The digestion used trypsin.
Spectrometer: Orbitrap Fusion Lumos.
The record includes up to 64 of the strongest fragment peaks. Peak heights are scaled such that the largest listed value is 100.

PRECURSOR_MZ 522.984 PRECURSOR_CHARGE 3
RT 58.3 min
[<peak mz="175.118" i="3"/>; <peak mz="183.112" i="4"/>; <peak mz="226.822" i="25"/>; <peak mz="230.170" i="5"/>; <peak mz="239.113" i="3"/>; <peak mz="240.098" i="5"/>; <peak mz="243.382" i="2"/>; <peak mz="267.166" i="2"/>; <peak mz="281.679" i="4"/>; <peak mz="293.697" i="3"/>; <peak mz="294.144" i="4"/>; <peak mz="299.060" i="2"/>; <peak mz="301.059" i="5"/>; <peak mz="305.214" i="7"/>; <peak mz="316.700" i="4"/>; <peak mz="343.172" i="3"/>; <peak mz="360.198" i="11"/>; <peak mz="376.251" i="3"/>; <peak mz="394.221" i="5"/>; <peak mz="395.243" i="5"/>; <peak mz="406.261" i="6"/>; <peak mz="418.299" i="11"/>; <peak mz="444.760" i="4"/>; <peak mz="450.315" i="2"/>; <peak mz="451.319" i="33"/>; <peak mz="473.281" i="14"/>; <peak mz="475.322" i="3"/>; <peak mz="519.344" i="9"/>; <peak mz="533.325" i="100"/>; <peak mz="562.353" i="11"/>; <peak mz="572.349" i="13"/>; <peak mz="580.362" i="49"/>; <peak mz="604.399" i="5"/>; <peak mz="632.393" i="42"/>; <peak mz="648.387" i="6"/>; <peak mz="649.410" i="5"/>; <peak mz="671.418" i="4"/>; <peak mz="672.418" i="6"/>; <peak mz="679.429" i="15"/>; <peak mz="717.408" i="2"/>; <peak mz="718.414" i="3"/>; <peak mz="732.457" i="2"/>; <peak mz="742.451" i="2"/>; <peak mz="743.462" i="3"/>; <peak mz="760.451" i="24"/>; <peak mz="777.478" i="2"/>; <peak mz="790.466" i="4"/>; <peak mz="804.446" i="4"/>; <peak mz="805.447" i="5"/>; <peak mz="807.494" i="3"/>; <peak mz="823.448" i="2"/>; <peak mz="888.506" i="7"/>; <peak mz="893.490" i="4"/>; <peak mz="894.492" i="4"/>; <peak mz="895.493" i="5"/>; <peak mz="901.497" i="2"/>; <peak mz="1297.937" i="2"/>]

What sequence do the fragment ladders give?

For precursor m/z 522.984 and charge 3+: neutral mass 1565.930 Da.

Reading the y ions from the C-terminus, with water plus a proton (19.018) as the start:
y1 451.319: +432.301 = K(+304.21)
y2 580.362: +129.043 = E
y3 679.429: +99.067 = V
y4 807.494: +128.065 = Q
Difference between MH+ and the last y ion: 759.44 = an open gap

Reading the b ions from the N-terminus, with a proton (1.007) as the start:
b1 418.299: +417.292 = L/I with the terminal +304.21
b2 533.325: +115.026 = D
b3 632.393: +99.068 = V
b4 760.451: +128.058 = Q
b5 888.506: +128.055 = Q
MH+ minus water minus the last b ion: 660.42 = an open gap

So the match is (+304.21)-IDVQQVEK(+304.21), and its mass works out to 1565.927 Da. The masses do not tell L from I, so that choice is not read from the ladders.

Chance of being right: 99%
Peak assignments:
533.33 → b2
580.36 → y2
632.39 → b3
451.32 → y1
760.45 → b4
679.43 → y3
418.30 → b1
562.35 → y2-H2O
888.51 → b5
305.21 → cleaved tag
604.40 → a3
395.24 → y4-H2O++
281.68 → y2-H2O++
790.47 → y4-NH3
807.49 → y4
732.46 → a4
Probable second peptide in the scan: (+304.21)-TLESSAVVIGQR [z=3] - y1 175.12, y3 360.20, y4 473.28, b2 519.34, y5 572.35, b3 648.39, y6 671.42, y7 742.45, b6 893.49